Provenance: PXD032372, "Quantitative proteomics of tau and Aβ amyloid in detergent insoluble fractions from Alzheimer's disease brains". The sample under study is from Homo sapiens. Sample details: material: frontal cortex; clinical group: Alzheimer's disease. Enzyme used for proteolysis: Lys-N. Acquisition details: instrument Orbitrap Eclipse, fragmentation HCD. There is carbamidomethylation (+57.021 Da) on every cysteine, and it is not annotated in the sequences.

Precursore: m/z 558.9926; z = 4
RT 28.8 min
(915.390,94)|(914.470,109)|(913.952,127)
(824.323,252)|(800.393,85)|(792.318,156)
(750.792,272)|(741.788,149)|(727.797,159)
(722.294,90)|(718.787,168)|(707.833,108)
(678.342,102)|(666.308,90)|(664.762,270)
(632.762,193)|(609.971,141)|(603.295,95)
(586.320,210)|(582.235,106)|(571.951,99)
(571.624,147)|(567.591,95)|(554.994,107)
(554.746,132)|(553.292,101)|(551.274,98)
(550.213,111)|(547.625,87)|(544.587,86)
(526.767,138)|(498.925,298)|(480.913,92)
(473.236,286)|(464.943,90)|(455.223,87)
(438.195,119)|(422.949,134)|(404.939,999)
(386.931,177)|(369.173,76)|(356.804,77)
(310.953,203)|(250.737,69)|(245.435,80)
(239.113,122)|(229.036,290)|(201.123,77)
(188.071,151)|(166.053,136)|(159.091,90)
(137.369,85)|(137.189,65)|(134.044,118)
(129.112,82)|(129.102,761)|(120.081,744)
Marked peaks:
- 166.053: y1 +M[Oxidation]
- 664.762: y10 2+
- 750.792: y12 2+ +GD
- 824.323: y13 2+ +F
- 473.236: b4
- 586.320: b5 +I
- 567.591: b14 3+
- 239.113: y2-CH4SO
- 632.762: y10-CH4SO 2+
- 718.787: y12-CH4SO 2+
- 741.788: y12-H2O 2+
- 792.318: y13-CH4SO 2+
- 369.173: b3-NH3
- 455.223: b4-H2O
- 120.081: Imm-F
Best match: KEQSIFGDHRDEEEETHM[Oxidation], very likely
Mods: oxidation on M18; Formula: C91H137N27O37S; Theoretical neutral mass: 2231.9389 Da; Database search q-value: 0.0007; Organism: Homo sapiens; Residues whose order the peaks leave open: K1-S4, G7-D8, H9-E14, E15-H17